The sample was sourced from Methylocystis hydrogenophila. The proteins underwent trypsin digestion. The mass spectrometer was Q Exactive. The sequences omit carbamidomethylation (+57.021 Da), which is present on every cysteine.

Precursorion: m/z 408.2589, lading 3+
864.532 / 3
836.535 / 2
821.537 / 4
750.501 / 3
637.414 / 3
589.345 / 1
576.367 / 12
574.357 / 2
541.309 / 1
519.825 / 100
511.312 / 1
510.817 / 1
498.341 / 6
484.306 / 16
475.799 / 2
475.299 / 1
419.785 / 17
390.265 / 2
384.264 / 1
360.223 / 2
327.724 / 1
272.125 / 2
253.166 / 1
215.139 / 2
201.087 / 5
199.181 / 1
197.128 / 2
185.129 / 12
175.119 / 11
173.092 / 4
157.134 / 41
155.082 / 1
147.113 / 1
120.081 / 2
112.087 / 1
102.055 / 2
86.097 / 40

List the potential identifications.
ALAEALRPLLR [confident, 99%]

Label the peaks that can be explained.
y9++ 519.825 | a2 157.134 | immonium L/I 86.097 | y7++ 419.785 | y8++ 484.306 | y10++ 576.367 | b2 185.129 | y1 175.119 | y4 498.341 | int. AE 201.087 | y7-NH3 821.537 | int. AE-CO 173.092 | y5-NH3 637.414 | y6-NH3 750.501 | int. AEA 272.125 | immonium E 102.055 | y8-H2O++ isotope 475.799 | y8-H2O++ 475.299 | y9-H2O++ 510.817 | y5++ 327.724 | immonium R-NH3 112.087 | y9-NH3++ 511.312 | y6++ 384.264

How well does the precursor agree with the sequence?
The mass error is -0.7 ppm, as the calculated m/z is 408.2592.

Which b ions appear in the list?
b2.

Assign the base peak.
m/z 519.825 = y9++; the last 9 residues (AEALRPLLR), charge 2+.

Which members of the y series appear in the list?
y1, y4, y5, y6, y7, y8, y9 and y10.